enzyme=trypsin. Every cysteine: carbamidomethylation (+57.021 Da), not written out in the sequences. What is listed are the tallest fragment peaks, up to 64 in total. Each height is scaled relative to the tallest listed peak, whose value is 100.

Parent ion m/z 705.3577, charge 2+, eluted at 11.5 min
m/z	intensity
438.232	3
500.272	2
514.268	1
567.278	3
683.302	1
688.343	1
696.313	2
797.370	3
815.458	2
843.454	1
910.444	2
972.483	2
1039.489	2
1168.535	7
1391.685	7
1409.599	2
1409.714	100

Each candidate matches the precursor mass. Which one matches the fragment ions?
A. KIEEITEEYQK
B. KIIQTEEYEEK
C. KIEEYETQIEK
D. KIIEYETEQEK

Answer: A, KIEEITEEYQK. b and y ion matches: 10 for A, 1 for B, 4 for C and 1 for D.

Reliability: confident
Peak labels: 1409.714 = prec, 1168.535 = y9, 797.370 = y6, 567.278 = y4, 438.232 = y3, 910.444 = y7, 696.313 = y5, 500.272 = b4, 972.483 = b8, 1039.489 = y8, 843.454 = b7